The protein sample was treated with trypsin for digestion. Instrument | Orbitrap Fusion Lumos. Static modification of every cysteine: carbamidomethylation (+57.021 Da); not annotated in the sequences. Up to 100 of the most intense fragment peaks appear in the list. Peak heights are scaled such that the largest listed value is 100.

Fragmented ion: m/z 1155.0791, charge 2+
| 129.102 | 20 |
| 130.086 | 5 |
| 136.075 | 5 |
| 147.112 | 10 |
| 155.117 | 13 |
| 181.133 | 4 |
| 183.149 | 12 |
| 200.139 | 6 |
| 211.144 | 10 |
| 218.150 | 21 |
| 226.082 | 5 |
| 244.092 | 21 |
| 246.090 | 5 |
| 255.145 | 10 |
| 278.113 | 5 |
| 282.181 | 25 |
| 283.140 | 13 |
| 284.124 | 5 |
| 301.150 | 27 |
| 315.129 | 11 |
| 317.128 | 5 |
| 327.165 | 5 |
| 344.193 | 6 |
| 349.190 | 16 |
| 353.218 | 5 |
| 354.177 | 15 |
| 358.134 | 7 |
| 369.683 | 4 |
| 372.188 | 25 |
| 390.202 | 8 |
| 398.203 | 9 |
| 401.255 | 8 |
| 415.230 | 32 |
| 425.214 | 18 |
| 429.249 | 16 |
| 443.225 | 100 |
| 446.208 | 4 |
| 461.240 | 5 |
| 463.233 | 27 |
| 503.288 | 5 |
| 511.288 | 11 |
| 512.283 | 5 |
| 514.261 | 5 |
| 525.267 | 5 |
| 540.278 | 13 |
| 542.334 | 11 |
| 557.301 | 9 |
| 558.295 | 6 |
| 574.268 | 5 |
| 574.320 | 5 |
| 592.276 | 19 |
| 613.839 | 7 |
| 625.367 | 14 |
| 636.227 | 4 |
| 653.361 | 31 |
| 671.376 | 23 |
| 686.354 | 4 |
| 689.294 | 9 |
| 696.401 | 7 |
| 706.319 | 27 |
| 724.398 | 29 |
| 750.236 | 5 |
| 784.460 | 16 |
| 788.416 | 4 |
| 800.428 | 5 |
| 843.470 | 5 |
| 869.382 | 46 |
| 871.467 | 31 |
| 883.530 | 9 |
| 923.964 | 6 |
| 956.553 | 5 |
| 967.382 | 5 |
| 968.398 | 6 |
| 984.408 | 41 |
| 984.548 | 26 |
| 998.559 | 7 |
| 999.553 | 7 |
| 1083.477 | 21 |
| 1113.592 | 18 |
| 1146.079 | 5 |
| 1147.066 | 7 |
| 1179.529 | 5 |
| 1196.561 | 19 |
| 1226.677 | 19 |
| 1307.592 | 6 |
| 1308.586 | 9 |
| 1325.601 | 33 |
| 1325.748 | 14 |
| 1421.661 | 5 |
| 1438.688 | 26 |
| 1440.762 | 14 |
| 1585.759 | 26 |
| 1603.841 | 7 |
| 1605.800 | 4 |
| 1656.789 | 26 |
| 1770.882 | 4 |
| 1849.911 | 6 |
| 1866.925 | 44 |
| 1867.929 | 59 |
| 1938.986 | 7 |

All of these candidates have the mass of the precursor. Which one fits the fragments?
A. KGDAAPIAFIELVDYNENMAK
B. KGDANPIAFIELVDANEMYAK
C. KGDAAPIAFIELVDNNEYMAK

A - KGDAAPIAFIELVDYNENMAK. The matched b and y ions number 31 for A, 4 for B and 26 for C.

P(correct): 99%
Annotation:
129.102	y(1)-18
130.086	y(1)-17
136.075	imm. Y
147.112	y(1)
183.149	int PI-28
200.139	y(2)-18
211.144	int PI
218.150	y(2)
226.082	int NE-18
244.092	int NE
246.090	int NM
278.113	int YN
282.181	int API
283.140	b(3)-18
284.124	b(3)-17
301.150	b(3)
315.129	int GDAA
317.128	int NMA
344.193	a(4)
349.190	y(3)
353.218	int AAPI
354.177	b(4)-18
358.134	int NEN
372.188	b(4)
390.202	int FIE
415.230	a(5)
425.214	b(5)-18
429.249	int PIAF
443.225	b(5)
446.208	y(4)-17
461.240	int AFIE
463.233	y(4)
503.288	int FIEL
512.283	a(6)
540.278	b(6)
542.334	int PIAFI
557.301	b(11)^2+
574.268	y(5)-18
592.276	y(5)
613.839	b(12)^2+
625.367	a(7)
653.361	b(7)
671.376	int PIAFIE
689.294	y(6)-17
696.401	a(8)
706.319	y(6)
724.398	b(8)
843.470	a(9)
869.382	y(7)
871.467	b(9)
923.964	b(17)^2+
956.553	a(10)
967.382	y(8)-17
984.408	y(8)
984.548	b(10)
1083.477	y(9)
1113.592	b(11)
1146.079	prec-18^2+
1179.529	y(10)-17
1196.561	y(10)
1226.677	b(12)
1307.592	y(11)-18
1308.586	y(11)-17
1325.601	y(11)
1325.748	b(13)
1421.661	y(12)-17
1438.688	y(12)
1440.762	b(14)
1585.759	y(13)
1603.841	b(15)
1656.789	y(14)
1849.911	y(16)-17
1866.925	y(16)
1867.929	y(16) isotope